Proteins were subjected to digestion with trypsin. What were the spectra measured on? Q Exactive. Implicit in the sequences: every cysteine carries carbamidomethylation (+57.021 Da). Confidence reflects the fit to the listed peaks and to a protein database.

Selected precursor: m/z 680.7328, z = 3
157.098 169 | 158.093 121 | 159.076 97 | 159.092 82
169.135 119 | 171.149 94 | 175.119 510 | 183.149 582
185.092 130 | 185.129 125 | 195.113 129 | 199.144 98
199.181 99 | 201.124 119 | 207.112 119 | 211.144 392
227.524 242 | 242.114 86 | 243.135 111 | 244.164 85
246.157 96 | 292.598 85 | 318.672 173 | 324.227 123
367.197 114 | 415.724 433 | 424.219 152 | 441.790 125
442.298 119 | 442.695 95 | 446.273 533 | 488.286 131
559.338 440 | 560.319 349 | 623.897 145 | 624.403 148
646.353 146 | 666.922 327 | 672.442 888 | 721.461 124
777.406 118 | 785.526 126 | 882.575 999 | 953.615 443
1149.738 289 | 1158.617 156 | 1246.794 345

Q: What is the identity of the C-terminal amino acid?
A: Arginine, R.

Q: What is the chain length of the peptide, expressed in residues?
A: 21 residues long.

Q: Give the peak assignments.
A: 175.119 y1 | 246.157 y2 | 446.273 y4 | 672.442 y6 | 785.526 y7 | 882.575 y8 | 441.790 y8(2+) | 953.615 y9 | 1149.738 y11 | 1246.794 y12 | 623.897 y12(2+) | 159.076 b2 | 1158.617 b13 | 158.093 y1-NH3 | 157.098 internal-PS-CO | 183.149 internal-PI-CO | 185.092 internal-PS | 185.129 internal-LA | 195.113 internal-PP | 201.124 internal-LS | 211.144 internal-PI | 242.114 internal-PSG | 324.227 internal-PIL | 488.286 internal-PPPPV | 624.403 y12(2+) M+1

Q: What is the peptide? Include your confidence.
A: GTPSGLSPPPPVAPILLSLAR
Conf.: very high

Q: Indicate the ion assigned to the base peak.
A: The ion y8 accounts for m/z 882.575: the last 8 residues (PILLSLAR), charge 1+.

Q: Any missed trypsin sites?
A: None.

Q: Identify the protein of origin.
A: Nonribosomal peptide synthetase (MXAN_4002, Q1D591), residues 852 to 872.